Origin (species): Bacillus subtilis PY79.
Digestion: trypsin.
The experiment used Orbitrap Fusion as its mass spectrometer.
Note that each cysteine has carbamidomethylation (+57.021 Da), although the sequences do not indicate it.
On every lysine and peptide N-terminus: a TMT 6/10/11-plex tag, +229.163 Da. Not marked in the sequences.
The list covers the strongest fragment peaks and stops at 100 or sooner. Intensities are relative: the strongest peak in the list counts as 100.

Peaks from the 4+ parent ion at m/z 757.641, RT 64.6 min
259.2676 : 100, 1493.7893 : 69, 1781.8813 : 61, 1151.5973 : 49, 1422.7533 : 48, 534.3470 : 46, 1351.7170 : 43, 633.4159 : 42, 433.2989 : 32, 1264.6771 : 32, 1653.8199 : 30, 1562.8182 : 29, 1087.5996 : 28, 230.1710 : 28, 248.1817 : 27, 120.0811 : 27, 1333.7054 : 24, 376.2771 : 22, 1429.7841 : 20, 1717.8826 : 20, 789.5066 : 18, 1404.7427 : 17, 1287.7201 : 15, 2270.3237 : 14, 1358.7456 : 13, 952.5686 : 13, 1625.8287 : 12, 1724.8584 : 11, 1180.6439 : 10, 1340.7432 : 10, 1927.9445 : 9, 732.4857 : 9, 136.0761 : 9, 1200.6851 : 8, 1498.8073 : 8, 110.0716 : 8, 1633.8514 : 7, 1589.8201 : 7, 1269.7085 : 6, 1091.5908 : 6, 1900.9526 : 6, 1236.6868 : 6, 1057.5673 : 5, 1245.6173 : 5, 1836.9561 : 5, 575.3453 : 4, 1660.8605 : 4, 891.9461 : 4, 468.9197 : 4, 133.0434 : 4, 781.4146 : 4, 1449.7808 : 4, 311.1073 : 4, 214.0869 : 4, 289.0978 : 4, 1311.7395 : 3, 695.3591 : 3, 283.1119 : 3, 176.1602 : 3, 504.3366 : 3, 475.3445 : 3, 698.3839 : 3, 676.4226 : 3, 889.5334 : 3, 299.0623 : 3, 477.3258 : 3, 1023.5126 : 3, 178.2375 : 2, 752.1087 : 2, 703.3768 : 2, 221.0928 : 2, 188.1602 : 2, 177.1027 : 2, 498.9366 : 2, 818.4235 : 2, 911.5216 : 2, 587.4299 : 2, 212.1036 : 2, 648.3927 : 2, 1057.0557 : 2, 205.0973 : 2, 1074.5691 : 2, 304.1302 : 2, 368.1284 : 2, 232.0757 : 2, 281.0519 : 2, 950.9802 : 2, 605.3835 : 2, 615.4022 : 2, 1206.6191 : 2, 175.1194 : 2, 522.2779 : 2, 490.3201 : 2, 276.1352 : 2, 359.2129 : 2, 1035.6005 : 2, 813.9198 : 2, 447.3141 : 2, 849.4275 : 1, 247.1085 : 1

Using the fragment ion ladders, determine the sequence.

With m/z 757.641 and charge 4+, the precursor has a neutral mass of 3026.535 Da.

Start at 19.018 (water plus a proton) and follow the y series from the C-terminus:
y1 376.2771: +357.2593 = K(+229.16)
y2 433.2989: +57.0218 = G
y3 534.3470: +101.0481 = T
y4 633.4159: +99.0689 = V
y5 732.4857: +99.0698 = V
y6 789.5066: +57.0209 = G
y7 952.5686: +163.0620 = Y
Subtract the last y ion from the whole peptide (MH+): 2074.97 = a stretch that the mass alone does not identify

b series, N-terminal end first, starting from the mass of a proton (1.007):
b1 587.4299: +586.4226 = K(+229.16) with the terminal +229.16
b 889.5334: +302.1035 = a stretch that the mass alone does not identify
b 1151.5973: +262.0639 = possibly D + M(+15.99), or M + M
b 1264.6771: +113.0798 = L/I
b 1351.7170: +87.0399 = S
b 1422.7533: +71.0363 = A
b 1493.7893: +71.0360 = A
b 1653.8199: +160.0306 = C(+57.02)
b 1724.8584: +71.0385 = A
b 1781.8813: +57.0229 = G

Across the two ladders, b 1781.8813 to the complement of y 952.5686: 294.10 = possibly F + M(+15.99), or M + Y

So far the sequence reads K[302.1035 Da][262.0639 Da]LSAACAG[294.10 Da]YGVVTGK, with masses in place of the unread parts. Each L may be isoleucine.

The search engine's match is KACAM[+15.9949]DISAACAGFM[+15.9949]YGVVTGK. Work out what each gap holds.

- AC[+57.0215]A: calculated 302.105, observed 302.1035
- M[+15.9949]D: calculated 262.062, observed 262.0639
- FM[+15.9949]: calculated 294.104, observed 294.10
Calculated mass 3026.531 Da; observed 3026.535 Da.

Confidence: 0.99
Assignments: {"immonium F": 120.0811, "immonium C(cam)": 133.0434, "immonium Y": 136.0761, "internal-GF-CO": 177.1027, "internal-GF": 205.0973, "internal-YG": 221.0928, "whole tag": 230.1710, "internal-AC": 232.0757, "internal-AGF": 276.1352, "internal-M[+15.9949]Y-CO": 283.1119, "internal-CAG": 289.0978, "internal-M[+15.9949]Y": 311.1073, "internal-M[+15.9949]YG": 368.1284, "y1": 376.2771, "y2": 433.2989, "y3": 534.3470, "b1": 587.4299, "y4-H2O": 615.4022, "y4": 633.4159, "y5": 732.4857, "y6": 789.5066, "b4": 889.5334, "y7": 952.5686, "y8-CH4SO": 1035.6005, "b6-CH4SO": 1087.5996, "b6": 1151.5973, "b7-CH4SO": 1200.6851, "a7": 1236.6868, "b7": 1264.6771, "b8-CH4SO": 1287.7201, "b8-H2O": 1333.7054, "b8": 1351.7170, "b9-H2O": 1404.7427, "b9": 1422.7533, "b10-CH4SO": 1429.7841, "b10": 1493.7893, "b11-CH4SO": 1589.8201, "a11": 1625.8287, "b11": 1653.8199, "b12-CH4SO": 1660.8605, "b13-CH4SO": 1717.8826, "b12": 1724.8584, "b13": 1781.8813}